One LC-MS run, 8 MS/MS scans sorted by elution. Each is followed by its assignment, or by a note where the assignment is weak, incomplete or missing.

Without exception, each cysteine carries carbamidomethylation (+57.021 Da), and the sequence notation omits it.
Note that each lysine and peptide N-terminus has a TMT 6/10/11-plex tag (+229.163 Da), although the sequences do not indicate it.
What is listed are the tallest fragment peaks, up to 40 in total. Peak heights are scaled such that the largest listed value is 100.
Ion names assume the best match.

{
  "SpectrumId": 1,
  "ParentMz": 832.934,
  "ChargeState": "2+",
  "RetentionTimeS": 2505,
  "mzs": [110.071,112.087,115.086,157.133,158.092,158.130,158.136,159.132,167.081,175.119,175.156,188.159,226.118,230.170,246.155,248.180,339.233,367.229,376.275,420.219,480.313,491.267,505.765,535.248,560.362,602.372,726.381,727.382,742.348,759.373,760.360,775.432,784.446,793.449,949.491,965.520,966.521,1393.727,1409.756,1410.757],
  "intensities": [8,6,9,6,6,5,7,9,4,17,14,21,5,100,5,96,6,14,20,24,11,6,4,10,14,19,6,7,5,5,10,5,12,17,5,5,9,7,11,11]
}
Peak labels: 376.275 y1 +K, 602.372 y3 +PE, 367.229 b1 +H, 480.313 b2 +I, 726.381 b4 +MD, 965.520 b6-H3PO4, 339.233 a1, 110.071 immonium H, 112.087 immonium R-NH3, 230.170 intact tag
Peptide: HIMDRT(ph)PEK - 99%
Source protein: Breast cancer anti-estrogen resistance protein 3 (BCAR3, O75815)

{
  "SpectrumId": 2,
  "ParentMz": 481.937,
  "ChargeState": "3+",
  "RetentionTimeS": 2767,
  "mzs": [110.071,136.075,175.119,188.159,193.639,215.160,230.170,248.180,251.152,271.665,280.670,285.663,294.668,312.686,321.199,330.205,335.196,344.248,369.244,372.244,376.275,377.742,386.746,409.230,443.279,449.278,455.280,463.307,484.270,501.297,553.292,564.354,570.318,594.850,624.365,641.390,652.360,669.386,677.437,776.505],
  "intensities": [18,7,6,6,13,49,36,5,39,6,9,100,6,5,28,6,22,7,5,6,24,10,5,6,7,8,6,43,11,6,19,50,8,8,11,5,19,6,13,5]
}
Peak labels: 376.275 y1 +K, 463.307 y2 +S, 564.354 y3 +T, 677.437 y4 +L, 776.505 y5 +V, 193.639 b1^2 +R, 501.297 b2 +D, 251.152 b2^2, 484.270 b2-NH3, 570.318 b3-H3PO4, 285.663 b3-H3PO4^2, 669.386 b4-H3PO4, 335.196 b4-H3PO4^2, 449.278 precursor-H3PO4^3, 230.170 intact tag
Peptide: RDS(ph)VLTSK - 99%
Source protein: DnaJ homolog subfamily C member 8 (DNAJC8, O75937)

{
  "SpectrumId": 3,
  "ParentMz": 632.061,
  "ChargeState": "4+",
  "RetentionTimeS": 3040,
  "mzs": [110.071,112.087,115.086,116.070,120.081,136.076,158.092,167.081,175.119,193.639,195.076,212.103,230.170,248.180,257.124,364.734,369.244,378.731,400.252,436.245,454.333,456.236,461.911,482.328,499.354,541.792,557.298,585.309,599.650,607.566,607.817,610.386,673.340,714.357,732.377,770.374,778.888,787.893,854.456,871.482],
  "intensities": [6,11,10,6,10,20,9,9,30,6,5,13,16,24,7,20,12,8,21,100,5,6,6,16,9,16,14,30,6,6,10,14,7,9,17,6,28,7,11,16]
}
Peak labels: 175.119 y1 +R, 585.309 y5, 732.377 y6 +F, 557.298 y9^2 +PQR, 193.639 b1^2 +R, 499.354 b2 +L, 378.731 b4^2 +QE, 871.482 b5 +D, 436.245 b5^2, 541.792 b7^2 +PN, 158.092 y1-NH3, 673.340 y11-H3PO4^2, 778.888 y13-H3PO4^2, 482.328 b2-NH3, 610.386 b3-NH3, 854.456 b5-NH3, 607.566 precursor-H3PO4^4, 212.103 int PN, 112.087 immonium R-NH3, 120.081 immonium F, 136.076 immonium Y, 230.170 intact tag, 607.817 precursor-H3PO4^4 isotope
Peptide: RLQEDPNYS(ph)PQRFPNAQR - 99%
Source protein: Large proline-rich protein BAG6 (BAG6, P46379)

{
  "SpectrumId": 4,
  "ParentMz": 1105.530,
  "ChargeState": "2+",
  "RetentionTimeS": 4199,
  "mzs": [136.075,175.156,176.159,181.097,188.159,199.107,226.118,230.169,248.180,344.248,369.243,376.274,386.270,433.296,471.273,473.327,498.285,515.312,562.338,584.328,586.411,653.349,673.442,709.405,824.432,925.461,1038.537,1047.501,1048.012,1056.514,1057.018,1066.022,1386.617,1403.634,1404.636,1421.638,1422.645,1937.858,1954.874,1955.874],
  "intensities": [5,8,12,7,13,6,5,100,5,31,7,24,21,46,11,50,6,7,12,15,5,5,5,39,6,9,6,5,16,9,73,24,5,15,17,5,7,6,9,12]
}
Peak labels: 376.274 y1 +K, 433.296 y2 +G, 562.338 y3 +E, 709.405 y4 +F, 824.432 y5 +D, 386.270 b1 +R, 515.312 b2 +E, 1386.617 b10, 498.285 b2-NH3, 584.328 b3-H3PO4, 230.169 intact tag
Peptide: RES(ph)CGSSVLTDFEGK - 40%; or RESCGSS(ph)VLTDFEGK - 25%; or RESCGS(ph)SVLTDFEGK - 25%; or RESCGSSVLT(ph)DFEGK - 5%
These differ only in where the modification sits.
Source protein: Zinc finger protein 185 (ZNF185, O15231)

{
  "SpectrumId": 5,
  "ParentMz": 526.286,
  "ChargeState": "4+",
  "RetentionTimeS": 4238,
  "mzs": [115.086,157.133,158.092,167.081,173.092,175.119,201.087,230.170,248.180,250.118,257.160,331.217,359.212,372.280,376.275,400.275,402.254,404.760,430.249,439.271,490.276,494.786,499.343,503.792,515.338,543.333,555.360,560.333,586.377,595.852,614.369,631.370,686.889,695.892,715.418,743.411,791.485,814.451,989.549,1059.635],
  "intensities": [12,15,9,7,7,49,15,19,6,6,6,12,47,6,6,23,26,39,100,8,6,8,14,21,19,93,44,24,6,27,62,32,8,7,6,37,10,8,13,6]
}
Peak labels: 175.119 y1 +R, 555.360 y5, 404.760 y7^2 +PR, 359.212 b1 +E, 430.249 b2 +A, 543.333 b3 +L, 614.369 b4 +A, 743.411 b5 +E, 814.451 b6 +A, 158.092 y1-NH3, 257.160 y2-NH3, 791.485 y7-NH3, 439.271 y8-H3PO4^2, 503.792 y9-H3PO4^2, 560.333 y10-H3PO4^2, 595.852 y11-H3PO4^2, 631.370 y12-H3PO4^2, 695.892 y13-H3PO4^2, 331.217 a1, 402.254 a2, 515.338 a3, 586.377 a4, 715.418 a5, 173.092 int AE-CO, 201.087 int AE, 230.170 intact tag
Peptide: EALAEAALES(ph)PRPALVR - 99%
Source protein: Na(+)/H(+) exchange regulatory cofactor NHE-RF1 (NHERF1, O14745)

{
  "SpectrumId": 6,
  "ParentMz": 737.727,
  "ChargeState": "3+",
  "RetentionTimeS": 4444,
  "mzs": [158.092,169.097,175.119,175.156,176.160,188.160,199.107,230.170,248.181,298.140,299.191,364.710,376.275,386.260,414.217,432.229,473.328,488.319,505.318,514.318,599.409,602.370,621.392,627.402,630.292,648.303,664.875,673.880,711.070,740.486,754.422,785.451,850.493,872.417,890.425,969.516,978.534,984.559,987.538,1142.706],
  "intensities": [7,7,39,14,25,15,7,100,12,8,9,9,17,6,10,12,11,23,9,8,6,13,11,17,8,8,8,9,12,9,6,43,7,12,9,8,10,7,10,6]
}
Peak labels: 175.119 y1 +R, 488.319 y4 +SLL, 785.451 y7 +PAE, 1142.706 y8 +K, 621.392 y9^2 +V, 432.229 b2 +SD, 158.092 y1-NH3, 414.217 b2-H2O, 630.292 b4-H3PO4, 872.417 b6-H3PO4, 664.875 b8-H3PO4^2, 298.140 int PAE, 230.170 intact tag
Peptide: SDS(ph)ELEVKPAESLLR - 75%; or S(ph)DSELEVKPAESLLR - 25%
These differ only in where the modification sits.
Source protein: Phosphatidate phosphatase LPIN2 (LPIN2, Q92539)

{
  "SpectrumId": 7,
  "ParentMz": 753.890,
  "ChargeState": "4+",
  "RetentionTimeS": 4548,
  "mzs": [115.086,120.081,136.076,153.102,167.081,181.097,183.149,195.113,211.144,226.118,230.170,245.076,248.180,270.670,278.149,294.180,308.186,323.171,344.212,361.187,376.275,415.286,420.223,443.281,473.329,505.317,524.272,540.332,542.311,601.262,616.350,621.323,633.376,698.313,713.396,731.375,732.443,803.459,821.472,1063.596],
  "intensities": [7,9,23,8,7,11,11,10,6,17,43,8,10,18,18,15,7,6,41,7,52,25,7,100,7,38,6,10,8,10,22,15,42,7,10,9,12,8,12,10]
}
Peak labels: 376.275 y1 +K, 505.317 y2 +E, 633.376 y3 +Q, 732.443 y4 +V, 731.375 y10^2, 344.212 b1 +N, 443.281 b2 +V, 540.332 b3 +P, 821.472 b6 +PPS, 1063.596 b8 +IE, 616.350 y3-NH3, 308.186 y3-H2O^2, 803.459 b6-H2O, 415.286 a2, 183.149 int PL-CO, 195.113 int PP, 211.144 int PL, 226.118 int PQ, 245.076 int DE, 294.180 int VPP, 323.171 int PPQ, 420.223 int PPPQ, 524.272 int PPSIE, 601.262 int PPQYD, 621.323 int PPPSIE, 698.313 int PPPQYD, 136.076 immonium Y, 230.170 intact tag
Peptide: NVPPPSIEPLT(ph)PPPQYDEVQEK - 80%; or NVPPPSIEPLTPPPQY(ph)DEVQEK - 5%
These differ only in where the modification sits.
Source protein: Transmembrane protein 51 (TMEM51, Q9NW97)

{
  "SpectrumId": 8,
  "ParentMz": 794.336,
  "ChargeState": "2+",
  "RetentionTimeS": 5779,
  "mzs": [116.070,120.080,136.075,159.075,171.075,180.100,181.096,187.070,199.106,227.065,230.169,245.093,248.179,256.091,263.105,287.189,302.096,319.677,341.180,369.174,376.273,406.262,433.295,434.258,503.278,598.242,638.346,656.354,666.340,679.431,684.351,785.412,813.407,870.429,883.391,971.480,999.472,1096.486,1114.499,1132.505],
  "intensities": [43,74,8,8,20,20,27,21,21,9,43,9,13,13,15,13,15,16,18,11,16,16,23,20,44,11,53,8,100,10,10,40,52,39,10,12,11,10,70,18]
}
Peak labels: 116.070 y1 +P, 263.105 y2 +M(ox), 287.189 b1 +G, 434.258 b2 +F, 199.106 y2-CH4SO, 245.093 y2-H2O, 503.278 b3-H3PO4, 666.340 b4-H3PO4, 813.407 b5-H3PO4, 870.429 b6-H3PO4, 999.472 b7-H3PO4, 1114.499 b8-H3PO4, 406.262 a2, 159.075 int GE-CO, 187.070 int GE, 302.096 int GED, 120.080 immonium F, 136.075 immonium Y, 230.169 intact tag
Peptide: GFS(ph)YFGEDLM(ox)P - 99%
Source protein: Protein kinase C epsilon type (PRKCE, Q02156)

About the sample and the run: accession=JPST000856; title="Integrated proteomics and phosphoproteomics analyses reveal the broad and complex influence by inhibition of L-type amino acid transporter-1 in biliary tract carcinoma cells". Sample organism: Homo sapiens. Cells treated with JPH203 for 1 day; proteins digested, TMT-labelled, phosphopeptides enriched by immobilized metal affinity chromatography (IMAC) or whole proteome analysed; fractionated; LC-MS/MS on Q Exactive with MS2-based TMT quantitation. The peptides come from proteins digested with trypsin. Analysis was carried out on Q Exactive.